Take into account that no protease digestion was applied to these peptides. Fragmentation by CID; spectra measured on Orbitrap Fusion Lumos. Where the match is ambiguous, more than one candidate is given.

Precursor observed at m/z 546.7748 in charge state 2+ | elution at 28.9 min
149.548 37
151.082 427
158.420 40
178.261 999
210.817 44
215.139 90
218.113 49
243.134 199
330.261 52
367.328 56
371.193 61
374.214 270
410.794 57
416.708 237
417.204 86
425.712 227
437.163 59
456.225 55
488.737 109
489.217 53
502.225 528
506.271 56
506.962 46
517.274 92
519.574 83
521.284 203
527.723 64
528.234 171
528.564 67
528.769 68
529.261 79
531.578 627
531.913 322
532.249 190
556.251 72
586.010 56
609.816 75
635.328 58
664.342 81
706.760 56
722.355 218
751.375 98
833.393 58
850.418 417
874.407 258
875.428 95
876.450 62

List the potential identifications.
IEQSNFRQA (very high)

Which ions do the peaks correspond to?
215.139 is a2; 218.113 is y2; 243.134 is b2; 371.193 is b3; 374.214 is y3; 416.708 is y7-18^2; 417.204 is y7-17^2; 425.712 is y7^2; 521.284 is y4; 635.328 is y5; 722.355 is y6; 833.393 is y7-17; 850.418 is y7; 875.428 is b7

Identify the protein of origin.
Peroxisomal targeting signal 1 receptor (PEX5, P50542), residues 94 to 102.

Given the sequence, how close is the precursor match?
Compared with the calculated m/z (546.7753), the error amounts to -0.8 ppm.

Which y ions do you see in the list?
y2, y3, y4, y5, y6 and y7.

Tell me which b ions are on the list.
b2, b3 and b7.